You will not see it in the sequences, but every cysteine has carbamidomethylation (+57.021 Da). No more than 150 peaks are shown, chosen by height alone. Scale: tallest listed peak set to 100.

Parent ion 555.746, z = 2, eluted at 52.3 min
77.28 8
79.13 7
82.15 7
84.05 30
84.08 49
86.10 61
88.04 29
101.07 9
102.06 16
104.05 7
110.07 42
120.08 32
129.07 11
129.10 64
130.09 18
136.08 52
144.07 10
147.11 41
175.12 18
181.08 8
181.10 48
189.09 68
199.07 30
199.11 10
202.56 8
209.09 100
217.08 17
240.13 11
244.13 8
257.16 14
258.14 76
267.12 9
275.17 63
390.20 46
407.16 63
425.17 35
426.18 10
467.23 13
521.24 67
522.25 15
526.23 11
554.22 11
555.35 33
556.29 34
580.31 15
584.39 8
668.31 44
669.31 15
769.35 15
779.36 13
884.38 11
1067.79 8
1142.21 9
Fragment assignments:
mz,ion
209.09,b2-H2O
258.14,y2-NH3
189.09,DT-CO internal
521.24,y4
129.10,y1-H2O
275.17,y2
84.08,imm. K-NH3
390.20,y3
668.31,y5
147.11,y1
425.17,b4-H2O
120.08,imm. F
84.05,imm. E-H2O
199.07,DT-H2O internal
88.04,imm. D
130.09,y1-NH3
217.08,DT internal
102.06,a1
669.31,y5 13C
522.25,y4 13C
769.35,y6
257.16,y2-H2O
884.38,y7
199.11,a2
101.07,imm. Q
104.05,imm. M
Best match: EPDTFMDQK
Certainty: 99%
Mods: none; Formula: C47H71N11O18S; Theoretical neutral mass: 1109.4699 Da; Cleavages seen: 7 of 8; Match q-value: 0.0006; Residues whose order the peaks leave open: E1-P2

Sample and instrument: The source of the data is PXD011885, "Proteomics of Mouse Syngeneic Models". This sample is of Mus musculus origin. Lysis in 100 mM sodium carbonate; 20,000 g pellet as membrane fraction solubilised in RIPA; FASP digestion with trypsin/LysC; nano-LC C18 EASY-Spray column on Q Exactive, label-free (LFQ). The sample: strain: F9; tumor type: teratocarcinoma; extract: membrane-enriched fraction. The digest was prepared with trypsin. Instrument and fragmentation method: Q Exactive, HCD.